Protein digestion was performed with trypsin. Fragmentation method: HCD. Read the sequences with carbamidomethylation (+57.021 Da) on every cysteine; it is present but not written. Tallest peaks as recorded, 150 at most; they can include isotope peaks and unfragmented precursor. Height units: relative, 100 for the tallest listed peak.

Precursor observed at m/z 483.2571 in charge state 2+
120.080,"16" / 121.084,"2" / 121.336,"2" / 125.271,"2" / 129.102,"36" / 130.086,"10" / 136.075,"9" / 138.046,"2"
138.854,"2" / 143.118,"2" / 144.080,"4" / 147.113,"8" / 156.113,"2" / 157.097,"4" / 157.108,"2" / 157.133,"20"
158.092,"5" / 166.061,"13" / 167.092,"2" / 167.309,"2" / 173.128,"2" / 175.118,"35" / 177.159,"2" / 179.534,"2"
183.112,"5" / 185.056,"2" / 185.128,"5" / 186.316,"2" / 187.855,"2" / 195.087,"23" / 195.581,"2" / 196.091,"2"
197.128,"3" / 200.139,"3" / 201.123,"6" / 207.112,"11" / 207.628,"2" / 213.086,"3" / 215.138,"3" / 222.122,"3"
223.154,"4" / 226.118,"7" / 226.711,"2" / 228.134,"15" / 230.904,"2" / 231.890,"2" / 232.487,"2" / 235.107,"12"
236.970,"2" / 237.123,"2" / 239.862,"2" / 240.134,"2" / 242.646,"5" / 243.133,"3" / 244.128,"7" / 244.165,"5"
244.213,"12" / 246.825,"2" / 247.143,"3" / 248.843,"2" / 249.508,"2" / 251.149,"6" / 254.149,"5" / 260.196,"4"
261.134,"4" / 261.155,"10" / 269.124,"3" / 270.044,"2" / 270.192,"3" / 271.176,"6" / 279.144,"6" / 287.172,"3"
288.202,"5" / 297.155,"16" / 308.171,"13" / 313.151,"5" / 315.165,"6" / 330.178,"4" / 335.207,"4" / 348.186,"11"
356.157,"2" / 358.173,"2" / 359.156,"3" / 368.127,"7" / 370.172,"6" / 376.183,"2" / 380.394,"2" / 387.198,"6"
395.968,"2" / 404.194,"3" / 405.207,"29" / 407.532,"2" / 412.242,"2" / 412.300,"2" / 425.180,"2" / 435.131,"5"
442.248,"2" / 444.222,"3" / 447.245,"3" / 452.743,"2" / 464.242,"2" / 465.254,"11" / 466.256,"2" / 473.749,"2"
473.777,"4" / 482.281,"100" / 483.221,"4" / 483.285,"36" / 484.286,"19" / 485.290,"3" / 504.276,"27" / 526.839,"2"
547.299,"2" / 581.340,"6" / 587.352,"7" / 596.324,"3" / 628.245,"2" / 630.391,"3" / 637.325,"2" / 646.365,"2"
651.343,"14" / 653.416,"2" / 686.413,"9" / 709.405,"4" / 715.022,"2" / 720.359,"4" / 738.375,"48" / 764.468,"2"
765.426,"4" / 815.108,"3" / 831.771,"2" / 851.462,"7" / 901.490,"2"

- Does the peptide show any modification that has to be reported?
  Yes, carbamylation on the N-terminus.

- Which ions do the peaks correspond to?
  738.38 y7, 129.10 y1-H2O, 405.21 y4, 504.28 y5, 120.08 immonium F, 297.16 b3-H2O, 228.13 b2, 651.34 y6, 348.19 y3, 261.16 y2, 130.09 y1-NH3, 147.11 y1, 244.13 y2-NH3, 851.46 y8, 387.20 y4-H2O, 315.17 b3, 330.18 y3-H2O, 720.36 y7-H2O, 444.22 b4-H2O, 200.14 a2, 287.17 a3, 358.17 internal-VGSN, 121.08 immonium F iso1

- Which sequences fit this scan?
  {"[Carbamyl]-AISFVGSNK": "very high, 99%"}

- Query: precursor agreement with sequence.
  The m/z should be 483.2562 in theory, so the error is +1.9 ppm.

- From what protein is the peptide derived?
  Methylmalonate-semialdehyde/malonate-semialdehyde dehydrogenase [acylating], mitochondrial (ALDH6A1, Q02252), residues 256 to 264.